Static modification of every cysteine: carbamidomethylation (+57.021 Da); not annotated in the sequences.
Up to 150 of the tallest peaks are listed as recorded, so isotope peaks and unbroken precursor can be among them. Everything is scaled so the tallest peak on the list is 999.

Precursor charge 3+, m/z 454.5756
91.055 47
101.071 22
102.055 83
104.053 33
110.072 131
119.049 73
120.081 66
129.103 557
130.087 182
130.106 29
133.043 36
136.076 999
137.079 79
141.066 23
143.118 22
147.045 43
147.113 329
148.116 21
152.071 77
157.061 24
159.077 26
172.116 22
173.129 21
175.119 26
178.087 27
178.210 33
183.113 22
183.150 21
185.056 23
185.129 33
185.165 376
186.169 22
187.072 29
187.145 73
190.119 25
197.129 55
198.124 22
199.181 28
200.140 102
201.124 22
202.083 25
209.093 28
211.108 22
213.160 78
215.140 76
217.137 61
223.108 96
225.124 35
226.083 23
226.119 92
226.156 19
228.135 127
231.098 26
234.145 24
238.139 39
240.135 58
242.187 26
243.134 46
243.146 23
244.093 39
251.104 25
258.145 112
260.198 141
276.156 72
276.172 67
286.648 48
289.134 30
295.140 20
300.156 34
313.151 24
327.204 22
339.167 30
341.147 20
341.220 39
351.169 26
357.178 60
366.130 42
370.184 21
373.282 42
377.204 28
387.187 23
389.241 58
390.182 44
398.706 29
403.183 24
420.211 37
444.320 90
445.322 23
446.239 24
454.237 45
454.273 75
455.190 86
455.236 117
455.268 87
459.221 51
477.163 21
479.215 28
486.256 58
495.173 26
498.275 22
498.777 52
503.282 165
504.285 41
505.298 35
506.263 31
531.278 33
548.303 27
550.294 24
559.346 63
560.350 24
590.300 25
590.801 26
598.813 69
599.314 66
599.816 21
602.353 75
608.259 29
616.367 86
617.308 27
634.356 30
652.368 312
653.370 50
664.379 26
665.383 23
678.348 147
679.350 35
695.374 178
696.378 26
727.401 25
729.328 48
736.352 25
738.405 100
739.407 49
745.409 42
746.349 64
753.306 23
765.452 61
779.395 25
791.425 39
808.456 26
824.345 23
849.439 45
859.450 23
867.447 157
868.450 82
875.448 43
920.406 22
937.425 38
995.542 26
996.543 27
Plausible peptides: no confident match
Observed mass: 1360.705 Da

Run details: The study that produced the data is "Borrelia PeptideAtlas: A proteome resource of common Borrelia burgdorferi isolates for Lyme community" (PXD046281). Material from Borreliella burgdorferi was analysed. Sample details: run type: fraction series; strain: B31-5A4; extract: total proteome, high pH reversed-phase fractionation; fraction: fraction 14.